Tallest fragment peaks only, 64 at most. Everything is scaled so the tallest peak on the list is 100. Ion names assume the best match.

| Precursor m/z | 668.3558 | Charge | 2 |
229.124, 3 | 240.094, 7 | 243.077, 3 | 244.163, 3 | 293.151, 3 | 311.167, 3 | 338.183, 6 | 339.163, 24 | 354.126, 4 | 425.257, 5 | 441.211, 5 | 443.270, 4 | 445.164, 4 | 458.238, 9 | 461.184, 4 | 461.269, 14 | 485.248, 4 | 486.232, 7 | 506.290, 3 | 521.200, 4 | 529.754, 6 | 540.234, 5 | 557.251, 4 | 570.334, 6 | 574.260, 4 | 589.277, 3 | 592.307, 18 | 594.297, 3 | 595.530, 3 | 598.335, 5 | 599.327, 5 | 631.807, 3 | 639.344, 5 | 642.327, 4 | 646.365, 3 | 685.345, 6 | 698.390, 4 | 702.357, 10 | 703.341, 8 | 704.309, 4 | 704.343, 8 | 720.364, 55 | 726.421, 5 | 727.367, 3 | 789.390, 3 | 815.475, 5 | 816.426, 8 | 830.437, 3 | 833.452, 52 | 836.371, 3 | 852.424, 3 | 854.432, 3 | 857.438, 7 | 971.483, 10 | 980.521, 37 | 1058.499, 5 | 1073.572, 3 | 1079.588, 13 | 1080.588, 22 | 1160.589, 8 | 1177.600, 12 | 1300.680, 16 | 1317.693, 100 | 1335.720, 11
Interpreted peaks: 461.269 is y4, 592.307 is y5, 720.364 is y6, 833.452 is y7, 980.521 is y8, 1079.588 is y9, 702.357 is y6-H2O, 703.341 is y6-NH3, 816.426 is y7-NH3, 240.094 is b2-NH3, 338.183 is b3-H2O, 339.163 is b3-NH3, 485.248 is b4-H2O, 486.232 is b4-NH3, 598.335 is b5-H2O, 727.367 is b6-NH3, 857.438 is b7-H2O, 971.483 is b8-H2O, 1058.499 is b9-H2O, 229.124 is a2
Plausible peptides:
  QQVFLQMNSLK, confident
Modified residues: none | Chemical formula: C59H98N16O17S | Monoisotopic mass: 1334.7017 Da | Precursor mass error: -3.4 ppm | Cleavages seen: 6 of 10 | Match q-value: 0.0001 | From protein: Ig-like domain-containing protein (A0A8C9XPS0) | Order not shown by the fragments: N8-K11

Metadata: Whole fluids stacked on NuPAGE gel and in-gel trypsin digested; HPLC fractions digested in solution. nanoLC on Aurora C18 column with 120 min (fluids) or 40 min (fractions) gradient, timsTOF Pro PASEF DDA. Cleaved with trypsin. The mass spectrometer was timsTOF Pro.